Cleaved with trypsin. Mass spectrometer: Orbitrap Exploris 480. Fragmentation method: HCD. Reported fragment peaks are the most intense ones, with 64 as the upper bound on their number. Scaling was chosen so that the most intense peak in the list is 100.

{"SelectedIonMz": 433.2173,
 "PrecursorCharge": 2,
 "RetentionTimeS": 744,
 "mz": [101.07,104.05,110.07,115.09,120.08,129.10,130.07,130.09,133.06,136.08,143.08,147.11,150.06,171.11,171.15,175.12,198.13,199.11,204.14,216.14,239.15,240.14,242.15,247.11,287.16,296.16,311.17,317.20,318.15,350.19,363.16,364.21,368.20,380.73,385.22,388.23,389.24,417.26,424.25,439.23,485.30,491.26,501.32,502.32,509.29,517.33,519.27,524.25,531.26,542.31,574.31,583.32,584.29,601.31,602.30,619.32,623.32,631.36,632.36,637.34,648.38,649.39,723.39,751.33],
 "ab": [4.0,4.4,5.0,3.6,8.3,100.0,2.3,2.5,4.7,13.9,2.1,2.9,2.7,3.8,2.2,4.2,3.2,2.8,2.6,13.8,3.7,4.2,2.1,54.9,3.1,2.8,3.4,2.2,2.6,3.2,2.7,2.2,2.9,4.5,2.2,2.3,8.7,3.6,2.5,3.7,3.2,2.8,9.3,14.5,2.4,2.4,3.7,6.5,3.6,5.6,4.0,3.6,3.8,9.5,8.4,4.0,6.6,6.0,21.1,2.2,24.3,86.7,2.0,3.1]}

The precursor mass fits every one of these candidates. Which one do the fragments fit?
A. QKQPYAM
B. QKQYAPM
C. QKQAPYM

Select B (QKQYAPM). Matched fragment ions of the b and y series: 2 for A, 5 for B and 2 for C.

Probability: 95%
What each peak is:
247.11,y2
136.08,immonium Y
601.31,b5-H2O
602.30,b5-NH3
104.05,immonium M
240.14,b2-NH3
619.32,b5
101.07,a1
239.15,b2-H2O
531.26,b4-NH3
368.20,b3-NH3
491.26,internal KQYA
150.06,y1
318.15,y3
385.22,b3